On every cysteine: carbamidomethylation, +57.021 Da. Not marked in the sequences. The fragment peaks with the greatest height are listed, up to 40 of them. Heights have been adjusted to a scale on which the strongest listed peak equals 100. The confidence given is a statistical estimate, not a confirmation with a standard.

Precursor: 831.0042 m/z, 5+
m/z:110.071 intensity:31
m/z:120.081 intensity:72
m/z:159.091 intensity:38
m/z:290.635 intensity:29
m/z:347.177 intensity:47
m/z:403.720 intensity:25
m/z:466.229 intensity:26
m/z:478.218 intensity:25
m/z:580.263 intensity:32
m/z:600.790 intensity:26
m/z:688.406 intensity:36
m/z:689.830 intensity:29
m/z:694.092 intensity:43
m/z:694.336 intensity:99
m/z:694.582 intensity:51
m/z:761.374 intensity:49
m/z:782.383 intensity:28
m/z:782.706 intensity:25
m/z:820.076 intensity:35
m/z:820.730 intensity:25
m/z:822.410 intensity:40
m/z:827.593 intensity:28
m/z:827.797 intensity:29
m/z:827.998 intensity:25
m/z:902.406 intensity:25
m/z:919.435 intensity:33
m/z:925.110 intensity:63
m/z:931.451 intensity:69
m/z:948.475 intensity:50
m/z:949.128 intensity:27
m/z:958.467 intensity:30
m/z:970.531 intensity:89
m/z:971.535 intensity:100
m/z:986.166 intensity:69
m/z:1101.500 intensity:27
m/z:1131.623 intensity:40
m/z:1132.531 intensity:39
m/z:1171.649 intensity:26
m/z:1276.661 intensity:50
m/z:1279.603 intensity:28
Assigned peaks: 931.451 y7; 466.229 y7²⁺; 1132.531 y9; 1279.603 y10; 689.830 y11²⁺; 580.263 b5; 290.635 b5²⁺; 347.177 b6²⁺; 403.720 b7²⁺; 782.383 b20³⁺; 820.076 b21³⁺; 925.110 b23³⁺; 827.593 prec-NH3⁵⁺; 110.071 immonium H; 120.081 immonium F; 159.091 immonium W; 827.797 prec-NH3⁵⁺ iso1; 827.998 prec-NH3⁵⁺ iso2
Proposed sequence: HTFGHLLSLDNYQTTHLHNDLWEVFSNPEDWKEK, probability 90%
Mods: none
Chemical formula: C189H268N50O57
Calculated mass: 4149.9609 Da
Matched intensity: 41%
Backbone bonds with an ion: 9 of 33
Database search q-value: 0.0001
Neutral mass: 4149.985 Da

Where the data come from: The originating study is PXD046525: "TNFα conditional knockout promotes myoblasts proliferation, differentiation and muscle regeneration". Source species: Mus musculus. Experimental condition: material: primary myoblasts; genotype: floxed control (Tnf flox); time: 2 days differentiation; extract: nuclear protein fraction. The proteins had been digested by trypsin. Spectra were acquired by HCD fragmentation; the instrument was Orbitrap Exploris 480.